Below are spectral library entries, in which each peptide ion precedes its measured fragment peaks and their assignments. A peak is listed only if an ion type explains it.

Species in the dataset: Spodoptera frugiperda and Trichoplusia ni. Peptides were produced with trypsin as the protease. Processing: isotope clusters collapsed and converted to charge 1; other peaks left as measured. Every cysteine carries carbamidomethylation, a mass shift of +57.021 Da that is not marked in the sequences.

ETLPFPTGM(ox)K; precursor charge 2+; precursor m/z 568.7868
129.103 = 1 [y1-H2O+]
147.113 = 4 [y1+]
203.103 = 7 [a2+]
211.144 = 1 [int(LP)]
213.087 = 33 [b2-H2O+]
217.134 = 19 [int(PF-CO)]
231.098 = 14 [b2+]
245.129 = 10 [int(PF)]
275.140 = 2 [y5++]
287.171 = 1 [y3-CH4SO+]
326.170 = 10 [b3-H2O+]
348.673 = 1 [y6++]
351.171 = 4 [y3+]
403.166 = 1 [int(PTGM(ox))]
452.220 = 1 [y4+]
485.273 = 27 [y5-CH4SO+]
531.264 = 3 [y5-H2O+]
549.271 = 70 [y5+]
632.340 = 5 [y6-CH4SO+]
647.283 = 1 [int(PFPTGM(ox))]
678.333 = 1 [y6-H2O+]
696.343 = 14 [y6+]
729.395 = 39 [y7-CH4SO+]
775.378 = 1 [y7-H2O+]
793.392 = 100 [y7+]
842.483 = 3 [y8-CH4SO+]
906.475 = 3 [y8+]
Confidence: 99%

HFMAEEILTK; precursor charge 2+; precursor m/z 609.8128
120.081 = 5 [imm F]
129.103 = 15 [y1-H2O+]
130.087 = 7 [y1-NH3+]
147.113 = 18 [y1+]
197.129 = 7 [int(LT-H2O)]
215.138 = 3 [int(LT)]
230.150 = 9 [y2-H2O+]
248.161 = 37 [y2+]
257.140 = 61 [a2+]
259.093 = 4 [int(EE)]
285.135 = 66 [b2+]
330.130 = 6 [int(AEE)]
354.167 = 3 [int(EEI-H2O)]
361.244 = 22 [y3+]
372.177 = 3 [int(EEI)]
398.165 = 20 [b3-H2O+]
416.176 = 11 [b3+]
461.170 = 11 [int(MAEE)]
474.329 = 12 [y4+]
487.213 = 8 [b4+]
536.758 = 3 [b9++]
603.372 = 6 [y5+]
616.257 = 12 [b5+]
717.304 = 5 [a6+]
732.412 = 4 [y6+]
745.298 = 65 [b6+]
803.455 = 22 [y7+]
830.386 = 13 [a7+]
858.382 = 66 [b7+]
934.491 = 81 [y8+]
943.467 = 5 [a8+]
971.465 = 24 [b8+]
1072.515 = 3 [b9+]
1081.562 = 65 [y9+]
1218.618 = 100 [precursor+]
Confidence: 99%